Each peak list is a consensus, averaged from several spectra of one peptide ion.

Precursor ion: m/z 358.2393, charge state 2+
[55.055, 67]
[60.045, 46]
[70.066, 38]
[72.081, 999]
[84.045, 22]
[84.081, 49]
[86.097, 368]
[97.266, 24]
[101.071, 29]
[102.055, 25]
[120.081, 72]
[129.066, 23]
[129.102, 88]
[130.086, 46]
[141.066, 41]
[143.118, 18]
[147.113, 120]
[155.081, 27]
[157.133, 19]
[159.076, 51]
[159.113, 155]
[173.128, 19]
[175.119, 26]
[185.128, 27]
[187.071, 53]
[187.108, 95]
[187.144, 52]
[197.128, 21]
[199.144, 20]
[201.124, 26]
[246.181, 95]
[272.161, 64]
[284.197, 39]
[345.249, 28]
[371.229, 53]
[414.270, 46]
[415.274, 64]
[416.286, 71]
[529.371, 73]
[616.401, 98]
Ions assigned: 60.05: S immonium | 72.08: V immonium | 84.08: K-NH3 immonium | 86.10: L/I immonium | 129.10: y1-H2O | 130.09: y1-NH3 | 147.11: y1 | 157.13: internal LA-CO | 159.11: a2 | 173.13: internal SL-CO | 185.13: internal LA | 187.11: b2 | 199.14: internal VV | 201.12: internal SL | 246.18: y2 | 272.16: internal SLA | 284.20: internal LAV | 345.25: y3 | 371.23: b4 | 416.29: y4 | 529.37: y5 | 616.40: y6
Peptide: VSLAVVK
Match confidence: 0.99
Modifications: none
Matched intensity: 79%
Bond coverage: 6 of 6
Protein's organism: Escherichia coli
Order taken from the database: none

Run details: The specimen is from Escherichia coli. MS/MS fragmentation: HCD.